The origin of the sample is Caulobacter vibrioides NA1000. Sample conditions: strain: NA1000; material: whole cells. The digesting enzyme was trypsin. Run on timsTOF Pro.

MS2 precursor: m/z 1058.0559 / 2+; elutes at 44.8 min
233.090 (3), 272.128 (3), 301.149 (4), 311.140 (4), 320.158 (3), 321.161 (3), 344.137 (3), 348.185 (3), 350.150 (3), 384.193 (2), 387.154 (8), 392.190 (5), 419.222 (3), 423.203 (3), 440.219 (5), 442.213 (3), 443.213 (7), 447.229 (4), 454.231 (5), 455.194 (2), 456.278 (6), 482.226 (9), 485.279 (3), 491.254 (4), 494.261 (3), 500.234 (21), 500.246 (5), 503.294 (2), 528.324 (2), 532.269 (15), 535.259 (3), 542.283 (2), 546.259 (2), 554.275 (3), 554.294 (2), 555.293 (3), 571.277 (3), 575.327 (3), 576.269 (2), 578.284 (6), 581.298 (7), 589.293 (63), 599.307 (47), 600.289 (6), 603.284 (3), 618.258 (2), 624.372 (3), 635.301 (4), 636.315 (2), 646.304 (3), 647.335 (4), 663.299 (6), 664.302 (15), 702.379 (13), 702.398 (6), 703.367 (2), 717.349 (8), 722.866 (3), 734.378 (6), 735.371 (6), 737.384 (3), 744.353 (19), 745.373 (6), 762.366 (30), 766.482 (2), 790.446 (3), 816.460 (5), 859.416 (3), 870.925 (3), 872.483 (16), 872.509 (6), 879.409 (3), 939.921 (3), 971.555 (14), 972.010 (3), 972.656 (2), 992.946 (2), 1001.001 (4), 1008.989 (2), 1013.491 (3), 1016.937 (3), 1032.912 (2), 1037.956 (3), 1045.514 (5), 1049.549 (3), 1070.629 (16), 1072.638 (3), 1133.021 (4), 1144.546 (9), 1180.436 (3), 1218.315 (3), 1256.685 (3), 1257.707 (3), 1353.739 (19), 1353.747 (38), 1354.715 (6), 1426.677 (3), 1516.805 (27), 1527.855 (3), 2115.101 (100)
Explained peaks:
348.185  y4+
532.269  y6+ +PS
589.293  y7+ +G
702.379  y8+ +I
872.483  y10+ +GL
971.555  y11+ +V
1070.629  y12+ +V
1256.685  y14+ +GE
1353.739  y15+ +P
1516.805  y16+ +Y
272.128  b3+ +GVD
500.234  b5+ +LD
599.307  b6+ +V
762.366  b7+ +Y
859.416  b8+ +P
1144.546  b11+ +GEV
571.277  y7-H2O+
482.226  b5-H2O+
581.298  b6-H2O+
744.353  b7-H2O+
1049.549  parent-NH3++
2115.101  parent+
443.213  int(VDLD)
491.254  int(LDVY)
Top hit: GVDLDVYPGEVVGLIGPSGSGK
Confidence: very strong
Mods: none
Mass error: +3.6 ppm
Backbone bonds with an ion: 12 of 21
Protein match: Lipoprotein-releasing system ATP-binding protein LolD 2 (lolD2, Q9A6Z7)
Protein's organism: Caulobacter vibrioides